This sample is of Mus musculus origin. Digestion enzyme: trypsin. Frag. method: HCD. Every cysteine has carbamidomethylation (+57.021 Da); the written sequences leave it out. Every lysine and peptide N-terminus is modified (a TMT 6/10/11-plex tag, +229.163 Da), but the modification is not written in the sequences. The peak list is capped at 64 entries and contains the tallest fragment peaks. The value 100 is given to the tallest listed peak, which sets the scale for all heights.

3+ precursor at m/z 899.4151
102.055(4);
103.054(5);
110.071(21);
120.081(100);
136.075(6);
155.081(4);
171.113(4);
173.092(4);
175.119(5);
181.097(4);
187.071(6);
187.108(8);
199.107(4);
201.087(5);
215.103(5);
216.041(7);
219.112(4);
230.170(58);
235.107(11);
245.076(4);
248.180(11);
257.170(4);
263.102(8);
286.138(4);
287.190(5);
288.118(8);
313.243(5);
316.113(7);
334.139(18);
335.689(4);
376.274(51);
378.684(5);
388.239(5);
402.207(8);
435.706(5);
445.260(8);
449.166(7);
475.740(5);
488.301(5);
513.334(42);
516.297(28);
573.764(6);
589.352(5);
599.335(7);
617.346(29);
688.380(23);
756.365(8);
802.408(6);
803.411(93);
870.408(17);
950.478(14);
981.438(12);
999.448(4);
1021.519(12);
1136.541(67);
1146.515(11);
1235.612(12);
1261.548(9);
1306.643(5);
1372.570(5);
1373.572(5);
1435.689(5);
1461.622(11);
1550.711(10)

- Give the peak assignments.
  immonium E (102.06); immonium H (110.07); immonium F (120.08); immonium Y (136.08); internal AT-H2O (155.08); internal VA (171.11); internal AT (173.09); internal AD (187.07); internal DV-CO (187.11); internal AE (201.09); internal DV (215.10); immonium Y(ph) (216.04); internal FA (219.11); tag ion (230.17); internal DF-CO (235.11); internal ED (245.08); y2^2 (257.17); internal DF (263.10); internal ADV (286.14); b1 (287.19); internal TAD (288.12); internal AED (316.11); internal ADF (334.14); y1 (376.27); y3^2 (378.68); b2 (388.24); y4^2 (435.71); b3 (445.26); internal DFAD (449.17); a4 (488.30); y2 (513.33); b4 (516.30); y6^2 (573.76); a5 (589.35); b5-H2O (599.34); b5 (617.35); b6 (688.38); y3 (756.37); b7 (803.41); y4 (870.41); b8 (950.48); y5-H2O (981.44); y5 (999.45); b9 (1021.52); b10 (1136.54); y6 (1146.52); b11 (1235.61); y7 (1261.55); b12 (1306.64); y8-H2O (1372.57); y8-H2O+i (1373.57); b13 (1435.69); y9 (1461.62); b14 (1550.71)

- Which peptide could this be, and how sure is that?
  1) GTGATADFADVAEDFENY[Phospho]HK, 99%

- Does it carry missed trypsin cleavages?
  No.

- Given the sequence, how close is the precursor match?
  The calculated value is m/z 899.4142, and the resulting error is +1.0 ppm.